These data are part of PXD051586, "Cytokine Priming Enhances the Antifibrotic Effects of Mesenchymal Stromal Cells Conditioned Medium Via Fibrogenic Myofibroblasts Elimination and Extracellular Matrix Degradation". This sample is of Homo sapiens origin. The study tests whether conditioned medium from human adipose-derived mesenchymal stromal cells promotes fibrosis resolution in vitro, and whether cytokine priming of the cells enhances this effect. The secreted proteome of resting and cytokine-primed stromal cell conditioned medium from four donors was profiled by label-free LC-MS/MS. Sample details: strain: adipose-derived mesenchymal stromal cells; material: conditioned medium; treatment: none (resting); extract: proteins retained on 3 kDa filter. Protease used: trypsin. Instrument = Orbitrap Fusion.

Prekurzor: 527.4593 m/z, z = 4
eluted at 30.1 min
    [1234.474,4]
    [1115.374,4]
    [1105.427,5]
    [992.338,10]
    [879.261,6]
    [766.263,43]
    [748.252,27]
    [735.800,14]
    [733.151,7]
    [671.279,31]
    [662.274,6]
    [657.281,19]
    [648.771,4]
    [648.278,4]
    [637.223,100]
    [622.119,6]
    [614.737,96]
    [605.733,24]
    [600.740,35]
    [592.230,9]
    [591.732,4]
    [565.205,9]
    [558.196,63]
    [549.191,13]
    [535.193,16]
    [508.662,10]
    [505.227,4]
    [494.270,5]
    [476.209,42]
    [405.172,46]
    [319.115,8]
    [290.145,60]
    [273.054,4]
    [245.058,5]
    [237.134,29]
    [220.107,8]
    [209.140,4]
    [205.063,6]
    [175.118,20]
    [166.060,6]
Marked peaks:
- y1, 175.12
- y2, 290.15
- y3, 405.17
- y4, 476.21
- y5, 637.22
- y5²⁺, 319.12
- y6, 766.26
- b2, 237.13
- b4, 494.27
- b9²⁺, 558.20
- b10²⁺, 614.74
- b11²⁺, 671.28
- b12²⁺, 735.80
- y6-H2O, 748.25
- b9-H2O²⁺, 549.19
- b10-H2O²⁺, 605.73
- b11-H2O²⁺, 662.27
- a2, 209.14
Assignment: VHKEC(+47.98)C(+58.01)HGDLLEC(+58.01)ADDR
Assignment confidence: probable
Alternative assignments: none
Modifications: trioxidation on C5, carboxymethylation on C6 and carboxymethylation on C13
Monoisotopic mass: 2105.8089 Da
Precursor error: -0.4 ppm
Share of listed intensity explained: 77%
Bond coverage: 10 of 16
Species: Bos taurus
Neutral mass: 2105.808 Da
Order not shown by the fragments: V1-H2, K3-E4, C5-D9